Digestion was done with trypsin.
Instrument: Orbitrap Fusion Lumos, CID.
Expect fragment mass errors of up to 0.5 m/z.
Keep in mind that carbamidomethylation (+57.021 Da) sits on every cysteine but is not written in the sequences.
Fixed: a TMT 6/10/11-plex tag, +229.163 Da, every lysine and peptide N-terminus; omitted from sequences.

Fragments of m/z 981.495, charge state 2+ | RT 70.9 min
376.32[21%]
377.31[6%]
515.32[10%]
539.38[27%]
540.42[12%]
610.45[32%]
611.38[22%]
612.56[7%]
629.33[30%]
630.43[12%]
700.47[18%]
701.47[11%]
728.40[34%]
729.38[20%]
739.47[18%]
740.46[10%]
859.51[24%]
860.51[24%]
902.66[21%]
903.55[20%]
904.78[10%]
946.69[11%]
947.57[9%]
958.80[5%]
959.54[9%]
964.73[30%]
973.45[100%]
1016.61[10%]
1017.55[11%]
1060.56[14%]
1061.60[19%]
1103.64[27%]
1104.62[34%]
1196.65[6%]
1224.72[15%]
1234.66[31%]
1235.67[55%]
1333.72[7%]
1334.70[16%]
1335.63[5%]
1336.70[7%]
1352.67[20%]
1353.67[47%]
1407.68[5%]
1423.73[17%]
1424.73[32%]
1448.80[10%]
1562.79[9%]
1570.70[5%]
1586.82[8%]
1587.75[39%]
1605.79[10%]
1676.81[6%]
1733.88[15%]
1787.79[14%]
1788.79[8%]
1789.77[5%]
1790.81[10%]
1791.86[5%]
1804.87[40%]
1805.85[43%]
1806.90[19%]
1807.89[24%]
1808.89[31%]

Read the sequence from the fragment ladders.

At charge 2+, a precursor m/z of 981.495 gives a neutral mass of 1960.975 Da.

From a start of water plus a proton (19.018), the y ions read from the C-terminal end:
y1 376.32: +357.30 = K(+229.16)
y2 539.38: +163.06 = Y
y3 610.45: +71.07 = A
y4 739.47: +129.02 = E
y5 902.66: +163.19 = Y
y6 1016.61: +113.95 = N
y7 1103.64: +87.03 = S
y8 1234.66: +131.02 = M
y9 1333.72: +99.06 = V
From the end of the y ladder to the whole peptide (MH+): 628.26 = a stretch of undetermined residues

b fragments, read from the N-terminus, starting with one proton (1.007):
b? 515.32: +514.31 = perhaps E + R, or V + W, after taking off the terminal +229.16 (order unknown)
b? 629.33: +114.01 = N
b? 728.40: +99.07 = V
b? 859.51: +131.11 = M
b? 1060.56: +201.05 = perhaps N + S (order unknown)
b? 1352.67: +292.11 = perhaps E + Y (order unknown)
b? 1423.73: +71.06 = A
b? 1586.82: +163.09 = Y
MH+ minus water minus the last b ion: 357.15 = K(+229.16)

These steps get as far as {514.31}NVMSNYEAYK, leaving the gaps open.

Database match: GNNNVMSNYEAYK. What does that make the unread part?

514.31 Da is [TMT6plex]-GNN, whose residues add up to 514.270.
Whole peptide: calculated 1960.972 Da, measured 1960.975.

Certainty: high
Interpreted peaks: 376.32 [y1]; 377.31 [y1 isotope]; 515.32 [b3]; 539.38 [y2]; 540.42 [y2 isotope]; 610.45 [y3]; 629.33 [b4]; 630.43 [b4 isotope]; 700.47 [a5]; 728.40 [b5]; 729.38 [b5 isotope]; 739.47 [y4]; 740.46 [y4 isotope]; 859.51 [b6]; 902.66 [y5]; 973.45 [precursor-17^2]; 1016.61 [y6]; 1060.56 [b8]; 1103.64 [y7]; 1234.66 [y8]; 1333.72 [y9]; 1334.70 [b10-18]; 1352.67 [b10]; 1423.73 [b11]; 1586.82 [b12]